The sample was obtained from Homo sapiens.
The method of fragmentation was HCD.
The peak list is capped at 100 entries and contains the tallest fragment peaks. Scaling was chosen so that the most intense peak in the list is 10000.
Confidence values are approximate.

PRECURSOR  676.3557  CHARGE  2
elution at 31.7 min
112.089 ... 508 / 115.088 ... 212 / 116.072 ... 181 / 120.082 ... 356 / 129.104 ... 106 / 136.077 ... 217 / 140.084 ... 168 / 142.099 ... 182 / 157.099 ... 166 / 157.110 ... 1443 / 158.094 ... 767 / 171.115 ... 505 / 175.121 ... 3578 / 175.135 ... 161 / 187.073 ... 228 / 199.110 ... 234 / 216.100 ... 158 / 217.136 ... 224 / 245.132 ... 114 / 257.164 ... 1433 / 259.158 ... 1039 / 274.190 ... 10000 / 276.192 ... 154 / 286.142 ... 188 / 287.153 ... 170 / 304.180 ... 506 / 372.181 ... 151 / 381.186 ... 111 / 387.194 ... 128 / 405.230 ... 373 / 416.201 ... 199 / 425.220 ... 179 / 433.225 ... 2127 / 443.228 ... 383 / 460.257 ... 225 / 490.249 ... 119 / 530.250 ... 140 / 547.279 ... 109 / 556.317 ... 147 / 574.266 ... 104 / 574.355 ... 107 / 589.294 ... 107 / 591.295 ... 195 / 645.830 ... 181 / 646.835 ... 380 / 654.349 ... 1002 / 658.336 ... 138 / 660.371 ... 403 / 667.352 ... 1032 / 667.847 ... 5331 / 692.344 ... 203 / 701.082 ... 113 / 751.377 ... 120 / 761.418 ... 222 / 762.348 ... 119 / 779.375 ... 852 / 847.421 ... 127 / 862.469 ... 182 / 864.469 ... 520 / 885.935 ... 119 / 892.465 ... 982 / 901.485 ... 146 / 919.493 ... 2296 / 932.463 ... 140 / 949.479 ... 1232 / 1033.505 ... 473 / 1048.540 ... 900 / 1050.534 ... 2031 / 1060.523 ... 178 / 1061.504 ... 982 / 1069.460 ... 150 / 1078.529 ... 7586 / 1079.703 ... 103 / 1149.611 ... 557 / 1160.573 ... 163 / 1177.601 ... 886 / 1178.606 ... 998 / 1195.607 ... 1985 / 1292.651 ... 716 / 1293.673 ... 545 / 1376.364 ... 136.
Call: RFEGTTSLGEVR (99%)
PTMs: none
Explained intensity: 86%
Protein match: Vacuolar protein sorting-associated protein 26B (VPS26B, Q4G0F5)
Species: Homo sapiens
Neutral mass: 1350.697 Da
Residues whose order the peaks leave open: none
Assigned peaks:
274.190  y(2)
1078.529  b(10)
667.847  parent-17^2
175.121  y(1)
919.493  y(9)
433.225  b(3)
1050.534  a(10)
1195.607  y(11)
157.110  y(1)-18
257.164  y(2)-17
949.479  b(9)
667.352  parent-18^2
1178.606  b(11) 13C
892.465  b(8)
1061.504  b(10)-17
1048.540  y(10)
1177.601  b(11)
779.375  b(7)
158.094  y(1)-17
864.469  a(8)
112.089  immonium R-17
304.180  b(2)
171.115  LG internal
660.371  y(6)
443.228  y(4)-17
405.230  a(3)
120.082  immonium F
187.073  EG internal
460.257  y(4)
761.418  y(7)
692.344  b(6)
416.201  b(3)-17
591.295  b(5)
286.142  GEV internal
862.469  y(8)
1060.523  b(10)-18
287.153  b(2)-17
1160.573  b(11)-17
556.317  y(5)-17
901.485  y(9)-18
932.463  b(9)-17
387.194  SLGE internal
751.377  a(7)
490.249  b(4)
762.348  b(7)-17
381.186  b(7)-18^2
589.294  b(11)^2
574.266  b(5)-17